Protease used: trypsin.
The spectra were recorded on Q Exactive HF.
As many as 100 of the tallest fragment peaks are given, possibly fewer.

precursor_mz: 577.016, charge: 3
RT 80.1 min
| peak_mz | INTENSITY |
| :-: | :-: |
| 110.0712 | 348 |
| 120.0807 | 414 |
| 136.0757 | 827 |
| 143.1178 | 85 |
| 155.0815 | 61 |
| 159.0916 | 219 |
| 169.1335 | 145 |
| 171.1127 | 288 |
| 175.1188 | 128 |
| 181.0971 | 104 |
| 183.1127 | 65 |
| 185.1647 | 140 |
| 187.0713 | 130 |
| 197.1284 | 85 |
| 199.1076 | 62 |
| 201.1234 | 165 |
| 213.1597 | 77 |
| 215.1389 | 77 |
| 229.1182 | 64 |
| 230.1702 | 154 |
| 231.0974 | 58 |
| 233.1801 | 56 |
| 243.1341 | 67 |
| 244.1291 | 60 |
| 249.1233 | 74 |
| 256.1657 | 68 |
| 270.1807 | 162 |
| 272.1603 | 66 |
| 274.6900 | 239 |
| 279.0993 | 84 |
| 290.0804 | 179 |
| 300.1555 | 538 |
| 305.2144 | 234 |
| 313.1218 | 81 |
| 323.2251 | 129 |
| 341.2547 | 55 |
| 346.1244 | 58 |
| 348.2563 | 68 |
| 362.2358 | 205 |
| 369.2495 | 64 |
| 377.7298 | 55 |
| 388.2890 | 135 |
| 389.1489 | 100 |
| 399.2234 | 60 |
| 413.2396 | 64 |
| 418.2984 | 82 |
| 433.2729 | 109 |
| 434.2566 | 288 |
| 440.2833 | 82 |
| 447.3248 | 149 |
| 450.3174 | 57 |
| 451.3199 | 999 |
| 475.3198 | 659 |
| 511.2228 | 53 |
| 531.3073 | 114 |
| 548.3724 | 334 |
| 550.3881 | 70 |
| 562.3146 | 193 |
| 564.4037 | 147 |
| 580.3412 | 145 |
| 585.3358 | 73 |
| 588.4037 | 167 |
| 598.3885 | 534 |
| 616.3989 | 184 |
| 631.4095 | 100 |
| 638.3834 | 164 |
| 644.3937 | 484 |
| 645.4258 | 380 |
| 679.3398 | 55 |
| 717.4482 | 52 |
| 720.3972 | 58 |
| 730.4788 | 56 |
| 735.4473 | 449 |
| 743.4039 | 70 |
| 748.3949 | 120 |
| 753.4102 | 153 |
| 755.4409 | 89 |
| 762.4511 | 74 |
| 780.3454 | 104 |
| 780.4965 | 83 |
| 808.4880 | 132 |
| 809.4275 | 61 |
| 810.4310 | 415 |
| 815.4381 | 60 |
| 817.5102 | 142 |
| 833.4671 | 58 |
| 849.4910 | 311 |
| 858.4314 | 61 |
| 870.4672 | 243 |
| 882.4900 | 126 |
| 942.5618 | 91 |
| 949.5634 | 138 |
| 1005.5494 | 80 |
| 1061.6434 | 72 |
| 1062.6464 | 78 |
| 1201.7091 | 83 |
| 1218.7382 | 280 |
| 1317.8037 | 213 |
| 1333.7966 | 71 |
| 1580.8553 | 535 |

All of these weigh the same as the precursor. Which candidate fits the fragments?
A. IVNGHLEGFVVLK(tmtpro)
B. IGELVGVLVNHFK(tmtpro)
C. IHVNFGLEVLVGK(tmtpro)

Option B. The number of matched b and y ions is 4 for A, 8 for B and 2 for C.

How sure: confident
What each peak is:
110.07 → imm H
120.08 → imm F
143.12 → a2
171.11 → b2
256.17 → VGV internal
270.18 → LVG internal
272.16 → a3
300.16 → b3
305.21 → whole tag
369.25 → LVGV internal
399.22 → GELV internal
413.24 → b4
451.32 → y1
598.39 → y2
735.45 → y3
849.49 → y4
1061.64 → y6
1062.65 → y6 M+1